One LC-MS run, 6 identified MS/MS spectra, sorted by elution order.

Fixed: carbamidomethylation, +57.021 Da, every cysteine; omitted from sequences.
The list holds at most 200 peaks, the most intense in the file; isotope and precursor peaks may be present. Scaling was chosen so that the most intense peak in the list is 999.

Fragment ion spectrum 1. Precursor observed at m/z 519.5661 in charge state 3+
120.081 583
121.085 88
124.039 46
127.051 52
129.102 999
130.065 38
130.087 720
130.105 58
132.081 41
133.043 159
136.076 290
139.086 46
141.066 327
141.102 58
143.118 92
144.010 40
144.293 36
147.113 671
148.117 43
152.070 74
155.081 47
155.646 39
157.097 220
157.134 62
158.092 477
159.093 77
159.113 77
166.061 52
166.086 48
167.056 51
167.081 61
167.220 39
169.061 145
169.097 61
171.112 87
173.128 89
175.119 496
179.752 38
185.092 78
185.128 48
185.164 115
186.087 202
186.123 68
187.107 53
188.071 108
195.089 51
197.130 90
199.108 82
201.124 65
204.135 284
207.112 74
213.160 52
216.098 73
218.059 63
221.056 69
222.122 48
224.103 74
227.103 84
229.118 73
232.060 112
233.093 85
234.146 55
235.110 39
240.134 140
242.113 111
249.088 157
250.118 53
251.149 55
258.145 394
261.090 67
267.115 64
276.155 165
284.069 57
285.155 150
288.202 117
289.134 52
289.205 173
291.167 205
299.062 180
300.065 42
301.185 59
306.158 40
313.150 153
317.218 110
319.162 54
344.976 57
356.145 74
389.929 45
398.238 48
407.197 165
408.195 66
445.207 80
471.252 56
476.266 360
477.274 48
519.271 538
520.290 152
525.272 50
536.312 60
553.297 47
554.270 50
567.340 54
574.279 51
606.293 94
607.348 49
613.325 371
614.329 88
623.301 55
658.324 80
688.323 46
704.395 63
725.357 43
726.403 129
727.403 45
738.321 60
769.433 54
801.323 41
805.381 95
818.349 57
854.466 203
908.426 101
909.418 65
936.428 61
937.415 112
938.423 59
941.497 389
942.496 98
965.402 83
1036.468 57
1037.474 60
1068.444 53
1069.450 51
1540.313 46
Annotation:
147.113 y1+
276.155 y2+
407.197 y3+
554.270 y4+
606.293 y10++
186.087 b2+
129.102 y1-H2O+
130.087 y1-NH3+
258.145 y2-H2O+
908.426 y7-H2O+
909.418 y7-NH3+
169.061 b2-NH3+
158.092 a2+
120.081 imm. F
133.043 imm. C(cam)
121.085 imm. F isotope
130.105 y1-H2O+ isotope
148.117 y1+ isotope
Suggested sequence: NACGIDRDTFMEK (prob. 0.99)

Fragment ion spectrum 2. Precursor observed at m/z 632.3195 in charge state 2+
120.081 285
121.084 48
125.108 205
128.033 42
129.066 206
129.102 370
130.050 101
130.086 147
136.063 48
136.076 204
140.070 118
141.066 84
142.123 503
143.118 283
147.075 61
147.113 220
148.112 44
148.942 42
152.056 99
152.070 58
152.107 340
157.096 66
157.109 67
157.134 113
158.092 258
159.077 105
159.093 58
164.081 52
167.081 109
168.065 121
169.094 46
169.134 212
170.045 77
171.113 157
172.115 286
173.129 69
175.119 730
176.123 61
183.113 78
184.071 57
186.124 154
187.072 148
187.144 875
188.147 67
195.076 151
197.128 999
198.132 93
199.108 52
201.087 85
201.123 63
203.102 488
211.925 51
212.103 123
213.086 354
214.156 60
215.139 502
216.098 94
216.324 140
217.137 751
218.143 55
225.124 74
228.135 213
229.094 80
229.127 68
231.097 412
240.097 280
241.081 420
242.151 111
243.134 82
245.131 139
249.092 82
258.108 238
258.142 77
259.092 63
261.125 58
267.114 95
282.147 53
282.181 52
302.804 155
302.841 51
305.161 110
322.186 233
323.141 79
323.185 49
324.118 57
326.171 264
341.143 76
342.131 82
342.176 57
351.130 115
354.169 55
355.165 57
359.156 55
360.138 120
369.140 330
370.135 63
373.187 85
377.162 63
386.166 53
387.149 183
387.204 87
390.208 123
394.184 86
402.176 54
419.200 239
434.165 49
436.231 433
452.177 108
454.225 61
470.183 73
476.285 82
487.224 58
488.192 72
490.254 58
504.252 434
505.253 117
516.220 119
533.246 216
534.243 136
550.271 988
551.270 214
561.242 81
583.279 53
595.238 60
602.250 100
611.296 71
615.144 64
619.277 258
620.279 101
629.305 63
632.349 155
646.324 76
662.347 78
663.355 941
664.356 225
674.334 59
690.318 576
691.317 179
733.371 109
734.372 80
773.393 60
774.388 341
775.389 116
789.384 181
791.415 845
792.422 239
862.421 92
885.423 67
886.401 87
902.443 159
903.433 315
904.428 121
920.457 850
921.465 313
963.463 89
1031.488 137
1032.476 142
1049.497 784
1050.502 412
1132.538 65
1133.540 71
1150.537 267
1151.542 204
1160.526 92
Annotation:
175.119 y1+
322.186 y2+
436.231 y3+
550.271 y4+
663.355 y5+
791.415 y6+
920.457 y7+
1049.497 y8+
1150.537 y9+
215.139 b2+
157.109 y1-H2O+
158.092 y1-NH3+
305.161 y2-NH3+
419.200 y3-NH3+
533.246 y4-NH3+
646.324 y5-NH3+
774.388 y6-NH3+
902.443 y7-H2O+
903.433 y7-NH3+
1031.488 y8-H2O+
1032.476 y8-NH3+
1132.538 y9-H2O+
197.128 b2-H2O+
326.171 b3-H2O+
187.144 a2+
203.102 internal TE-CO
213.086 internal TE-H2O
214.156 internal QL-CO
228.135 internal LN
229.094 internal NN
231.097 internal TE
240.097 internal EQ-H2O
241.081 internal EE-H2O
242.151 internal QL
258.108 internal EQ
259.092 internal EE
342.131 internal TEE-H2O
342.176 internal LNN
360.138 internal TEE
369.140 internal EEQ-H2O
387.149 internal EEQ
120.081 imm. F
121.084 imm. F isotope
176.123 y1+ isotope
188.147 a2+ isotope
198.132 b2-H2O+ isotope
551.270 y4+ isotope
664.356 y5+ isotope
775.389 y6-NH3+ isotope
792.422 y6+ isotope
904.428 y7-NH3+ isotope
921.465 y7+ isotope
1050.502 y8+ isotope
1133.540 y9-H2O+ isotope
1151.542 y9+ isotope
Suggested sequence: LTEEQLNNFR (prob. 0.99)

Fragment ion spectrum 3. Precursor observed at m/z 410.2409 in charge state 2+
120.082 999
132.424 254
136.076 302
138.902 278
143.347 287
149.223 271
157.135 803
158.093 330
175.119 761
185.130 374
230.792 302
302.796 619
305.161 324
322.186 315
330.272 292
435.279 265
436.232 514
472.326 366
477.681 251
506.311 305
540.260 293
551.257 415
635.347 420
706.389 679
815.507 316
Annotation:
175.119 y1+
322.186 y2+
435.279 y3+
506.311 y4+
635.347 y5+
706.389 y6+
185.130 b2+
158.093 y1-NH3+
305.161 y2-NH3+
157.135 a2+
120.082 imm. F
Suggested sequence: IAEALFR (prob. 0.99)

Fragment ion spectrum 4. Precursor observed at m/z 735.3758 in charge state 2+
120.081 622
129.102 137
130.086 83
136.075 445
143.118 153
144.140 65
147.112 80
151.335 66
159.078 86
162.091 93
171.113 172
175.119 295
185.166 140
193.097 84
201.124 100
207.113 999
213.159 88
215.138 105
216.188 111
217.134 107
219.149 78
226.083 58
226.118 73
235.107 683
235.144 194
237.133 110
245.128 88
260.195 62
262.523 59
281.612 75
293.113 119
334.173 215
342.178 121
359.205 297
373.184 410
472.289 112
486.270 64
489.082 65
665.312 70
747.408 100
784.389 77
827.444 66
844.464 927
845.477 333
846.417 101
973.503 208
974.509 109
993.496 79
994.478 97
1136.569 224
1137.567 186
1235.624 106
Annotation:
175.119 y1+
359.205 y3+
472.289 y4+
747.408 y6+
844.464 y7+
973.503 y8+
1136.569 y9+
1235.624 y10+
235.107 b2+
334.173 b3+
245.128 y2-NH3+
342.178 y3-NH3+
827.444 y7-NH3+
207.113 a2+
293.113 internal YE
373.184 internal PFQ
486.270 internal PFQI
120.081 imm. F
136.075 imm. Y
974.509 y8+ isotope
1137.567 y9+ isotope
Suggested sequence: SFVYEPFQIPSR (prob. 0.99)

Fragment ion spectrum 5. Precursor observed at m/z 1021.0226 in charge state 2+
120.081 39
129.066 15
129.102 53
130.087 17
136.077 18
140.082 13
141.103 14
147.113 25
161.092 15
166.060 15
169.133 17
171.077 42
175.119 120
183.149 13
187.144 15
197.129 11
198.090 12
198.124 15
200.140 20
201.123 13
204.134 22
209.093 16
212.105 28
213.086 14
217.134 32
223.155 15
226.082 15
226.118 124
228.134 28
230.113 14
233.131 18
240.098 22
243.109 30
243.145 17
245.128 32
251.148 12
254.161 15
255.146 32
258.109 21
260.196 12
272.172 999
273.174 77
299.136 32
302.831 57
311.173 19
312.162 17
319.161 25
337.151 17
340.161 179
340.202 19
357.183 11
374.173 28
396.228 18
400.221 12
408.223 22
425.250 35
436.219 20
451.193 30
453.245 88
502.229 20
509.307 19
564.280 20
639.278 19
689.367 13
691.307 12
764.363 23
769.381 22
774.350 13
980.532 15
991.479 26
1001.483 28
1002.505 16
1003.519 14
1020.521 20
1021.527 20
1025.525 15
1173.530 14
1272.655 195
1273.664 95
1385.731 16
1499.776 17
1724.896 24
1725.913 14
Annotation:
175.119 y1+
272.172 y2+
764.363 y6+
991.479 y8+
1272.655 y11+
1385.731 y12+
1499.776 y13+
1724.896 y15+
769.381 b7+
254.161 y2-H2O+
255.146 y2-NH3+
171.077 b2-H2O+
299.136 b3-H2O+
639.278 b6-NH3+
161.092 a2+
198.124 internal QP-CO
200.140 internal NL-CO
212.105 internal TQ-H2O
213.086 internal DP
226.118 internal QP
228.134 internal NL
230.113 internal TQ
243.109 internal QN
340.161 internal PQN
453.245 internal PQNL
509.307 internal PALNL
120.081 imm. F
273.174 y2+ isotope
1273.664 y11+ isotope
1725.913 y15+ isotope
Suggested sequence: STQPQNLPALNLTFEDPR (prob. 0.90)

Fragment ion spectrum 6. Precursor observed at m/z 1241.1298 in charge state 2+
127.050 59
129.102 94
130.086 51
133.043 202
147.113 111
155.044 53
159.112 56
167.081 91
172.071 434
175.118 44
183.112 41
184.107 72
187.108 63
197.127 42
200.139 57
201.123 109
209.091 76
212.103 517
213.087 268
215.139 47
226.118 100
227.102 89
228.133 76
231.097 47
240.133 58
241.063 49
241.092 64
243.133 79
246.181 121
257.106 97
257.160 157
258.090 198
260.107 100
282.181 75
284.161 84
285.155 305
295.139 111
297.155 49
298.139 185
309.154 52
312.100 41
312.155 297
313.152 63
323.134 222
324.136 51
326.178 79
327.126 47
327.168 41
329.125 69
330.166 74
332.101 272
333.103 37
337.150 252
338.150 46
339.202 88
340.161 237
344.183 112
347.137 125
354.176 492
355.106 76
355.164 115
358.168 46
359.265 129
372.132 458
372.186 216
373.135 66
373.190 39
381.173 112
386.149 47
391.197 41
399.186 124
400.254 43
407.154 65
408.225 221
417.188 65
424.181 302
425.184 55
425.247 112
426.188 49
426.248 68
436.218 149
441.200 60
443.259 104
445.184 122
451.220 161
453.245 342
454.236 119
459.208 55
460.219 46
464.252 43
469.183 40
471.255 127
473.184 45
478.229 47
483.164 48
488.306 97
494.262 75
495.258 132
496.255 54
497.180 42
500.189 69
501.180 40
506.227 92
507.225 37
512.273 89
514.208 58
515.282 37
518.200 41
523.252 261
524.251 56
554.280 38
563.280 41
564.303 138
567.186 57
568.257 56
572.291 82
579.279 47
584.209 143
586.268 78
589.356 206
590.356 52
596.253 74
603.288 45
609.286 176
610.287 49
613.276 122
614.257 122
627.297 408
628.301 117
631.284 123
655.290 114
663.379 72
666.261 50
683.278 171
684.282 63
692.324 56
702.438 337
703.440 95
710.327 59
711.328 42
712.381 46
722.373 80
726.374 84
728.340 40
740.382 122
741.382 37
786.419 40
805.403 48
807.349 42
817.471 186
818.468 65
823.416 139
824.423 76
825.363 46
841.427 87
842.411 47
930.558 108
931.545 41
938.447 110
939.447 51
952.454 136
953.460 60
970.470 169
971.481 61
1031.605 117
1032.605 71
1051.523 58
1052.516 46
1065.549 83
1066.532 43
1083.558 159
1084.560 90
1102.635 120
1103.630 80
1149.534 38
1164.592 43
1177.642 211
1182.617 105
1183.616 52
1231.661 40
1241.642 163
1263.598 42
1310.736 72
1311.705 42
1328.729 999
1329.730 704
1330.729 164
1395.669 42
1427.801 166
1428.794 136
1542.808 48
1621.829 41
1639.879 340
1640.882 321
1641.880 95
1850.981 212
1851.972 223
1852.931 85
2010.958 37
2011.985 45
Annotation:
147.113 y1+
246.181 y2+
359.265 y3+
488.306 y4+
589.356 y5+
702.438 y6+
817.471 y7+
930.558 y8+
1031.605 y9+
1102.635 y10+
1328.729 y12+
1427.801 y13+
1639.879 y15+
1850.981 y17+
172.071 b2+
285.155 b3+
372.186 b4+
471.255 b5+
631.284 b6+
728.340 b7+
129.102 y1-H2O+
130.086 y1-NH3+
1311.705 y12-NH3+
155.044 b2-NH3+
354.176 b4-H2O+
355.164 b4-NH3+
453.245 b5-H2O+
613.276 b6-H2O+
614.257 b6-NH3+
710.327 b7-H2O+
825.363 b8-NH3+
257.160 a3+
443.259 a5+
603.288 a6+
298.139 internal PEA
309.154 internal PNP
312.155 internal PDV
329.125 internal SVC-H2O
330.166 internal TLD
344.183 internal LTE
347.137 internal SVC
372.132 internal CPN
399.186 internal PEAT
424.181 internal PNPD
441.200 internal DVPE
459.208 internal DLTE
460.219 internal ISVC
469.183 internal CPNP
512.273 internal PEATL
523.252 internal PNPDV
609.286 internal PDVPEA
627.297 internal PEATLD
133.043 imm. C(cam)
373.135 internal CPN isotope
373.190 b4+ isotope
425.184 internal PNPD isotope
524.251 internal PNPDV isotope
590.356 y5+ isotope
610.287 internal PDVPEA isotope
628.301 internal PEATLD isotope
703.440 y6+ isotope
711.328 b7-H2O+ isotope
818.468 y7+ isotope
1032.605 y9+ isotope
1103.630 y10+ isotope
1329.730 y12+ isotope
1330.729 y12+ 2nd isotope
1428.794 y13+ isotope
1640.882 y15+ isotope
1641.880 y15+ 2nd isotope
1851.972 y17+ isotope
Suggested sequence: GNISVCPNPDVPEATLDLTELVK (prob. 0.99)

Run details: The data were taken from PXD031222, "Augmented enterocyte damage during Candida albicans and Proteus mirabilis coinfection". The study covers Candida albicans and Proteus mirabilis HI4320. The enzyme used for digestion was trypsin. Data acquired on Q Exactive HF.